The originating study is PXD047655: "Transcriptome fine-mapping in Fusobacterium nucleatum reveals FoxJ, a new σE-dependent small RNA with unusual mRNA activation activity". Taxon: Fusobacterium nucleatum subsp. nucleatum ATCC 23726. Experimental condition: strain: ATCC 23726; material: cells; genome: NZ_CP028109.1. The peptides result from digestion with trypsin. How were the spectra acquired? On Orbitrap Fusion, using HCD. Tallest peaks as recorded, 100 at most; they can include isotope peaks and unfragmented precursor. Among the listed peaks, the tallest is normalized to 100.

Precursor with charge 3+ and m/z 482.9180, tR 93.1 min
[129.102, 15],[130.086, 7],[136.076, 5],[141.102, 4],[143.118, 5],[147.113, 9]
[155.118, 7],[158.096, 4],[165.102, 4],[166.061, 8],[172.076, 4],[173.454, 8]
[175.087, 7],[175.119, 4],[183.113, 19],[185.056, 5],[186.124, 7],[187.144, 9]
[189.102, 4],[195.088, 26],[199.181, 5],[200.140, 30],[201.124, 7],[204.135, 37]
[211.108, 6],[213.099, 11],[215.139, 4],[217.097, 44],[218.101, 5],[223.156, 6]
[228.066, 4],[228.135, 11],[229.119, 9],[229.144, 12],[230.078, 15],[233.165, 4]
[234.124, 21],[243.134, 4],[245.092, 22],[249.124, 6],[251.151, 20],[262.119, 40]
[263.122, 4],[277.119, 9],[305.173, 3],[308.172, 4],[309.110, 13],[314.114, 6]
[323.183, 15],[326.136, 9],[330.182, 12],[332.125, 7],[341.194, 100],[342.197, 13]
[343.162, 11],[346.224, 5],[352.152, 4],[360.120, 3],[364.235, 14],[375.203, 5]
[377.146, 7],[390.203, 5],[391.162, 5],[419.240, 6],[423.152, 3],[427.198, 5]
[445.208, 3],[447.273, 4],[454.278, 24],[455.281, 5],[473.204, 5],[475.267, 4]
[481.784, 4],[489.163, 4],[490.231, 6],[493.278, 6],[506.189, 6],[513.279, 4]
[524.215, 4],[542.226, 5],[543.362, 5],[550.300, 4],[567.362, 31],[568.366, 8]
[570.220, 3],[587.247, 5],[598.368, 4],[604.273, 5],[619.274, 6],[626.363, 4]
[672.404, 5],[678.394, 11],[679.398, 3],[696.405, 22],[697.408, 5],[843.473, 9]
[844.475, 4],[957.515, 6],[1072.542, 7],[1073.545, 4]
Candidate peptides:
- FNLDNFELIHGK (confidence 0.99)
Modified residues: none | Elemental formula: C67H99N17O19 | Precursor error: +1.3 ppm | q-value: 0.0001
Peak assignments:
y1-H2O: 129.102
y1-NH3: 130.086
y1: 147.113
y2-H2O: 186.124
y2: 204.135
a2: 234.124
b2-NH3: 245.092
b2: 262.119
b2 13C: 263.122
int(IHG): 308.172
y3-H2O: 323.183
y3: 341.194
y3 13C: 342.197
int(NLD): 343.162
int(LIH): 364.235
b3: 375.203
int(DNF): 377.146
int(FEL): 390.203
int(NFE): 391.162
y4: 454.278
y4 13C: 455.281
b4-NH3: 473.204
b4: 490.231
int(ELIH): 493.278
int(DNFE): 506.189
y5: 567.362
y5 13C: 568.366
b5-NH3: 587.247
b5: 604.273
y6-H2O: 678.394
y6-H2O 13C: 679.398
y6: 696.405
y6 13C: 697.408
y7: 843.473
y7 13C: 844.475
y8: 957.515
y9: 1072.542
y9 13C: 1073.545